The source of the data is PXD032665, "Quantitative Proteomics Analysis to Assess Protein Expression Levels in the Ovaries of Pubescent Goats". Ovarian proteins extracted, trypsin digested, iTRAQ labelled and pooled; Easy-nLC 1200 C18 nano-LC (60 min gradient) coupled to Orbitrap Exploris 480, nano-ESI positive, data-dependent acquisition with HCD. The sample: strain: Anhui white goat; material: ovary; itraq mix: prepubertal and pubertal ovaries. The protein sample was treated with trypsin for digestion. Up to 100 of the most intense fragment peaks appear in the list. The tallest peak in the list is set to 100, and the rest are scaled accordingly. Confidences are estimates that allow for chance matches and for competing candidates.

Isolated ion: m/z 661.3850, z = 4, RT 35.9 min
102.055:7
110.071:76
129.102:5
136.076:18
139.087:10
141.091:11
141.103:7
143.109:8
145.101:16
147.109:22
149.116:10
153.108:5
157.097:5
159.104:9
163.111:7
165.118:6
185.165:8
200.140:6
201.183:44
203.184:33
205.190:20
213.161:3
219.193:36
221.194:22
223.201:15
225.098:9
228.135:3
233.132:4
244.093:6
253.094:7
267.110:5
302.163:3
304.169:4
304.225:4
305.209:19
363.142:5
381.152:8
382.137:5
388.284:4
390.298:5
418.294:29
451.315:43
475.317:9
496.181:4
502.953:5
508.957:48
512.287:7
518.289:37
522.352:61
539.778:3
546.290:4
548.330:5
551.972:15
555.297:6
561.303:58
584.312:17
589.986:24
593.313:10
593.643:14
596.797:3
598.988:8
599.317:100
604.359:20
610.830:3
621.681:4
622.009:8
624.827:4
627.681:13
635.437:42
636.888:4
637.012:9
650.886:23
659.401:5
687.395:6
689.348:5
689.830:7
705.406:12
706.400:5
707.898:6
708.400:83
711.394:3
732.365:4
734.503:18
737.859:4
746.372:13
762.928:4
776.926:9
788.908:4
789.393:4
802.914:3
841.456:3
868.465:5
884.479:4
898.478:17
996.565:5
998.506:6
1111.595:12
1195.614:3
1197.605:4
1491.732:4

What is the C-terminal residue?
Lysine (K).

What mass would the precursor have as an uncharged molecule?
2641.511 Da, calculated as (m/z − 1.00728) × 4.

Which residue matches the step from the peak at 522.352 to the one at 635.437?
Difference 113.085, in line with leucine or isoleucine (L/I) (residue mass 113.084).

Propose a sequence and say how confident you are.
[+304.2054]-LGETYK[+304.2054]DHENIVIAK[+304.2054]
Confidence: 99%
Other contenders: nothing close

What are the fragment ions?
599.317 = b10 3+ | 708.400 = b7 2+ | 110.071 = immonium H | 522.352 = y2 | 561.303 = b9 3+ | 451.315 = y1 | 635.437 = y3 | 518.289 = b8 3+ | 418.294 = b1 | 650.886 = b6 2+ | 604.359 = b3 | 305.209 = tag ion | 136.076 = immonium Y | 734.503 = y4 | 898.478 = b10 2+ | 705.406 = b4 | 225.098 = internal-DH-CO | 637.012 = b11 3+ | 776.926 = b8 2+ | 475.317 = b2 | 185.165 = internal-IV-CO | 381.152 = internal-HEN | 102.055 = immonium E | 253.094 = internal-DH | 687.395 = b4-H2O | 200.140 = internal-NI-CO | 244.093 = internal-EN | 548.330 = internal-K[+304.2054]D | 868.465 = b5 | 267.110 = internal-HE | 390.298 = a1 | 363.142 = internal-HEN-H2O | 841.456 = b9 2+ | 228.135 = internal-NI | 213.161 = internal-IV | 711.394 = internal-YK[+304.2054]D

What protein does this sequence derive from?
Protein disulfide-isomerase (A0A8C2S2P6), residues 412 to 426; it is shared, with other genes numbering 3.

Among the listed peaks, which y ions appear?
y1, y2, y3 and y4.